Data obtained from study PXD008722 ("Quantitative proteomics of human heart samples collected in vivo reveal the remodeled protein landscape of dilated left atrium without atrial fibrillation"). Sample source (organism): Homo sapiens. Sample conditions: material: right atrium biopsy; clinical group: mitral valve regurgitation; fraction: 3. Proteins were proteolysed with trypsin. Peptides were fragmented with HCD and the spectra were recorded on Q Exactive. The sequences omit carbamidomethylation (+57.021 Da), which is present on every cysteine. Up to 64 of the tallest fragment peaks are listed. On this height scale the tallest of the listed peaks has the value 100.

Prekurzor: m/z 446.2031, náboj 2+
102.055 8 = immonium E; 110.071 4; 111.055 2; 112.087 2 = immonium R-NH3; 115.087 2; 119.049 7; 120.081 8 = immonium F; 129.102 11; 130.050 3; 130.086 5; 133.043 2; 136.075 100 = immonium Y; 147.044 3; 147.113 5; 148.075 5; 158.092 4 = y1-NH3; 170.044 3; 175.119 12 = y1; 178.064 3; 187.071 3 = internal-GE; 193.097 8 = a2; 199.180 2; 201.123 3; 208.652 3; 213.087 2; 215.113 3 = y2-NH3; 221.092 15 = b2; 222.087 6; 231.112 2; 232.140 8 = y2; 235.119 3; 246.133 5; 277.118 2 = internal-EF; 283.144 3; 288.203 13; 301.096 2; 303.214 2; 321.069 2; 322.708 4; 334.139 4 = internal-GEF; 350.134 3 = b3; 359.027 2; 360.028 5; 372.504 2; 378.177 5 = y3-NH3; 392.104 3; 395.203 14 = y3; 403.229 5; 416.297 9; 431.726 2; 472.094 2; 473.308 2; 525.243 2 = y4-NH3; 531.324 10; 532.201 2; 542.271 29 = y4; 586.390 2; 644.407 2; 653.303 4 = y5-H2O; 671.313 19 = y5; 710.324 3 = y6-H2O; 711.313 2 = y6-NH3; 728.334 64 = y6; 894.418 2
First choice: YGEFYGR (almost certain)
Modifications: none
Formula: C42H54N10O12
Calculated monoisotopic mass: 890.3923 Da
Intensity explained: 67%
Cleavages seen: 6 of 6
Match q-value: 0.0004
Protein's organism: Homo sapiens
Observed mass: 890.392 Da